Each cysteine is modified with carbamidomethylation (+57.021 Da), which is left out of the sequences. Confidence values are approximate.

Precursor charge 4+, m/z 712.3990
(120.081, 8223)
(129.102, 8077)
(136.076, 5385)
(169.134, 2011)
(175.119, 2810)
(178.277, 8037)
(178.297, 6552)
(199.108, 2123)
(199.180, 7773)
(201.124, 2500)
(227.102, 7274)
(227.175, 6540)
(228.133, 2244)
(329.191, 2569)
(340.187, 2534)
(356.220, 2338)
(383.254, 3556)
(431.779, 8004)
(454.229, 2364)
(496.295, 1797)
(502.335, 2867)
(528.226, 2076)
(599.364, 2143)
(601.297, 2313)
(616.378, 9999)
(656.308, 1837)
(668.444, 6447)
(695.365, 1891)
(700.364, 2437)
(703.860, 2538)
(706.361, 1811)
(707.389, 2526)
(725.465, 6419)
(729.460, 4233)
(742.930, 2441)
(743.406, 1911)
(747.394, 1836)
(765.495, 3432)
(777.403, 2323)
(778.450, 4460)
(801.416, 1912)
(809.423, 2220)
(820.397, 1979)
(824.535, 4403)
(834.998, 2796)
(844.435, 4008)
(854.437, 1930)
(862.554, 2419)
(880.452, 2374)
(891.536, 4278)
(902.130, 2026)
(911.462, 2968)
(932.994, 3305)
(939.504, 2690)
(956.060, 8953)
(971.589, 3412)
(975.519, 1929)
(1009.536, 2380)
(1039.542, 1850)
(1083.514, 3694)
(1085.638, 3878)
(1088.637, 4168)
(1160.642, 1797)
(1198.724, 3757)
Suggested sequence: LLAPVNCTIADFLMKAPEPPPALIVR
ID confidence: 90%
Lower-ranked matches: none in contention
Modifications: only the fixed ones; Molecular formula: C131H216N32O34S2; Theoretical neutral mass: 2845.5598 Da; Precursor mass error: +2.5 ppm; Explained intensity: 25%; Bond coverage: 8 of 25; Protein match: 3'-5' RNA helicase YTHDC2 (Ythdc2, B2RR83); Protein positions: 797-822; Taxon: Mus musculus; Observed mass: 2845.567 Da; Residues the ladder does not order: A3-K15, P21-V25
Labelled peaks:
y_1	175.119
y_6	668.444
y_7	765.495
y_7^2	383.254
y_8	862.554
y_8^2	431.779
y_9^2	496.295
y_10	1088.637
b_2	227.175
b_15^2	844.435
a_2	199.180
immonium F	120.081

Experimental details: This one is from Mus musculus. Recorded for this sample: material: chromatoid body from testis; genotype: control (Smg6 floxed, Ngn3-Cre negative); extract: DDX4 immunoprecipitation (chromatoid body isolation). Proteins were proteolysed with trypsin. Note that the data were acquired on LTQ Orbitrap Elite with HCD fragmentation.